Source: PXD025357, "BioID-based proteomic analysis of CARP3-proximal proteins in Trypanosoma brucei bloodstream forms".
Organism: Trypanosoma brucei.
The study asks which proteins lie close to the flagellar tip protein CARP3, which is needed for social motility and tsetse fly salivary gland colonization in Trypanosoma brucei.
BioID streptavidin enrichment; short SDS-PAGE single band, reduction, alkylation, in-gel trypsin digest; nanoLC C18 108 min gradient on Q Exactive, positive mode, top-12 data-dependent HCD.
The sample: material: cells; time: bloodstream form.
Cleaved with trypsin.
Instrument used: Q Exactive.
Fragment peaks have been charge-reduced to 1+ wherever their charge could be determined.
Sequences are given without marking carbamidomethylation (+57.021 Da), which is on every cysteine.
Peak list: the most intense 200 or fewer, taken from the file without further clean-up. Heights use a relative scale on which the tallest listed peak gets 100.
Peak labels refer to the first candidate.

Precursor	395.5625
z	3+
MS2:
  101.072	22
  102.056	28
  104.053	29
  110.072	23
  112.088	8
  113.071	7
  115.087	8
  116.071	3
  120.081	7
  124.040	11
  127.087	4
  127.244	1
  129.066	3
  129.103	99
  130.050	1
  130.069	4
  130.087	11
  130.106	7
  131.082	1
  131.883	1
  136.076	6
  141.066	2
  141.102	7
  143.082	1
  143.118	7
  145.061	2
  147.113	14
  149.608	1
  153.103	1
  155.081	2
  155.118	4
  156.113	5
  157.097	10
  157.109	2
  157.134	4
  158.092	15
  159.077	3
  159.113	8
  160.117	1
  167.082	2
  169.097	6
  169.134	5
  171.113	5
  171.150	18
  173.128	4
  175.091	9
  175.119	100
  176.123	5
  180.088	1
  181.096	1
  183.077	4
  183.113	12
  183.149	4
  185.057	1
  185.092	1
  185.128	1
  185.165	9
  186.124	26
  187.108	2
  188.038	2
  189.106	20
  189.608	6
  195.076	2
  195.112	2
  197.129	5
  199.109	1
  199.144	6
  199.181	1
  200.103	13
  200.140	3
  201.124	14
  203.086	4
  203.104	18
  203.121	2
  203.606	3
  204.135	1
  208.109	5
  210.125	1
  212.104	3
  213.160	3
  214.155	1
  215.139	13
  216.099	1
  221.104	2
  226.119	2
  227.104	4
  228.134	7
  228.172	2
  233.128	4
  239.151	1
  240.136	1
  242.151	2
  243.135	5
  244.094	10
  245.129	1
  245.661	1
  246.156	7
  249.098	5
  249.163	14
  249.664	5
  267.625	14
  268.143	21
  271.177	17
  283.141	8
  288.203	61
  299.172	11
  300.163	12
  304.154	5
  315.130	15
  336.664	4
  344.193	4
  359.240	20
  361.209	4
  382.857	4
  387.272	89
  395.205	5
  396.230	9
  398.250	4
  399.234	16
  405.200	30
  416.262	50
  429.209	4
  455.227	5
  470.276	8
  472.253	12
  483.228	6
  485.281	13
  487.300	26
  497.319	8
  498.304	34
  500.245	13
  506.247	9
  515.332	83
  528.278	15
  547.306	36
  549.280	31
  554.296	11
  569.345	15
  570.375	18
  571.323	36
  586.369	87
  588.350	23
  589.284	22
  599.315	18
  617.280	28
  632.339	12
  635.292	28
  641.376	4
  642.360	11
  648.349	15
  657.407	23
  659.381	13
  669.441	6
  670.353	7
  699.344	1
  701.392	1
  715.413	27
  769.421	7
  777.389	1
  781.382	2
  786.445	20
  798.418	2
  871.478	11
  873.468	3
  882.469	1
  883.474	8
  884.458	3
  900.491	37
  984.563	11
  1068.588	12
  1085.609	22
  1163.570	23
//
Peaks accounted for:
  101.072 imm Q
  102.056 imm E
  112.088 imm R-NH3
  115.087 int(AA-CO)
  129.103 a2+
  143.082 int(AA)
  157.097 b2+
  157.109 y1-H2O+
  158.092 y1-NH3+
  175.119 y1+
  176.123 y1+ M+1
  185.165 int(VI-CO)
  186.124 int(GK)
  200.103 int(AQ)
  200.140 int(QV-CO)
  213.160 int(VI)
  216.099 int(NE-CO)
  228.134 int(QV)
  244.094 int(NE)
  271.177 y2-NH3+
  288.203 y2+
  299.172 int(AQV)
  300.163 b6++
  315.130 int(NEA)
  387.272 y3+
  399.234 b4+
  429.209 int(GKNE)
  497.319 y4-H2O+
  498.304 y4-NH3+
  515.332 y4+
  528.278 b5+
  569.345 y5-NH3+
  571.323 a6+
  586.369 y5+
  599.315 b6+
  642.360 a7+
  657.407 y6+
  670.353 b7+
  769.421 y7-NH3+
  781.382 b8-NH3+
  786.445 y7+
  798.418 b8+
  883.474 y8-NH3+
  900.491 y8+
  1068.588 y10-NH3+
  1085.609 y10+
Putative peptide: VGKNEAAQVIR, 0.99
Mods: none
Elemental formula: C50H89N17O16
Calculated monoisotopic mass: 1183.6673 Da
Backbone bonds with an ion: 10 of 10
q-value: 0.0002
Measured neutral mass: 1183.666 Da